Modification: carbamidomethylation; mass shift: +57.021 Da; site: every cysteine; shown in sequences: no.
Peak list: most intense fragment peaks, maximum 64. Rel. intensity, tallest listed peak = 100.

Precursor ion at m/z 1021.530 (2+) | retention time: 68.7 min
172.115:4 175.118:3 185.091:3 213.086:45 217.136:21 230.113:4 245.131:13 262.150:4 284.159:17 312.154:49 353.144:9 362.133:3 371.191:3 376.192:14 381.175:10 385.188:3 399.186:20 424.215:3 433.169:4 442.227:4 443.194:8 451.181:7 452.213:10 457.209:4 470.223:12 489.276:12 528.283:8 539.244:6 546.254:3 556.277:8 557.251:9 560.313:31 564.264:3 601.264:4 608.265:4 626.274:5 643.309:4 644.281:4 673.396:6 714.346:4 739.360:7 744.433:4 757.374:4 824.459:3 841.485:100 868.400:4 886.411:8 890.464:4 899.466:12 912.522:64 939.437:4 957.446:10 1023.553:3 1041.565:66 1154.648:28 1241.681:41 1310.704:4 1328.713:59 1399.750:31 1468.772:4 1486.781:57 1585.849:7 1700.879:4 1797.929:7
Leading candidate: MLPDVSASSLEAPAIAINSR, 0.99
PTMs: none | Chemical formula: C87H148N24O30S | Monoisotopic mass: 2041.0514 Da | Intensity explained: 83% | Bonds covered: 18 of 19 | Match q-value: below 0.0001 | From protein: Uncharacterized protein LOC116303199 (LOC116303199, A0A6P8IQL5) | Order not fixed by the main ion series: M1-L2
Peak labels: 175.12: y1, 262.15: y2, 376.19: y3, 489.28: y4, 560.31: y5, 673.40: y6, 744.43: y7, 841.49: y8, 912.52: y9, 1041.57: y10, 1154.65: y11, 1241.68: y12, 1328.71: y13, 1399.75: y14, 1486.78: y15, 1585.85: y16, 1700.88: y17, 1797.93: y18, 899.47: y18 2+, 245.13: b2, 457.21: b4, 556.28: b5, 643.31: b6, 714.35: b7, 824.46: y8-NH3, 1023.55: y10-H2O, 1310.70: y13-H2O, 1468.77: y15-H2O, 890.46: y18-H2O 2+, 217.14: a2, 528.28: a5, 185.09: int PD-CO, 213.09: int PD, 312.15: int PDV, 399.19: int PDVS, 470.22: int PDVSA, 557.25: int PDVSAS

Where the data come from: The specimen is from Actinia fragacea. Experimental condition: material: nematocysts; extract: SDT buffer protein extract, trypsin digest. The enzyme used for digestion was trypsin. MS/MS acquired on Q Exactive HF.